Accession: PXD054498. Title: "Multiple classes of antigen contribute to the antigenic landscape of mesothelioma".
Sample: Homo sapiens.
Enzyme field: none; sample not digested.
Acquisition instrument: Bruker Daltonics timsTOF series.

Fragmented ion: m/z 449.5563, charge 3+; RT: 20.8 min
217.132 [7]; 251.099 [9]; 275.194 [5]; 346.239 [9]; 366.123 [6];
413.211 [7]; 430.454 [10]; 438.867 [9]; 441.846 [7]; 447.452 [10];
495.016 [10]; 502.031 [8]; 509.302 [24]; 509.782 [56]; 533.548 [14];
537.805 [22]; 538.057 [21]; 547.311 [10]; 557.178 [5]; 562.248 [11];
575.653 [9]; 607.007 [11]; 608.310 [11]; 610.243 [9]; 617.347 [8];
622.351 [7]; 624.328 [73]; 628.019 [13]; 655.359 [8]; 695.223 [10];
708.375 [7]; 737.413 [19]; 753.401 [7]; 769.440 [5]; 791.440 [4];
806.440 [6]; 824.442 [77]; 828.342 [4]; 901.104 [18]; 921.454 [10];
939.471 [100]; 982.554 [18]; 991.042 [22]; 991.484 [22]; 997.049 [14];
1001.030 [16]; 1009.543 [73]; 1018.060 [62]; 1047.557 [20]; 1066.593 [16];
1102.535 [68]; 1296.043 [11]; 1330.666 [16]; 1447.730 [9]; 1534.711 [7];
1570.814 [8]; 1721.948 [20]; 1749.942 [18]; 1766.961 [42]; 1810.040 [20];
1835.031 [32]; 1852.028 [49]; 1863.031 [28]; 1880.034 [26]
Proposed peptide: MIYDSLDYAKK [confident, 99%]
Mods: none | Theoretical neutral mass: 1345.6588 Da | Explained intensity: 32% | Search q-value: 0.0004 | Protein: Small ribosomal subunit protein eS24 (RPS24, P62847) | Protein positions: 74-84 | Neutral mass: 1345.647 Da | Order not fixed by the main ion series: A9-K11
Ions assigned: 217.132 a2, 346.239 y3, 366.123 internal YDS, 509.302 y4, 608.310 y10^2, 610.243 b5, 624.328 y5, 737.413 y6, 806.440 y7-18, 824.442 y7, 921.454 y8-18, 939.471 y8, 1102.535 y9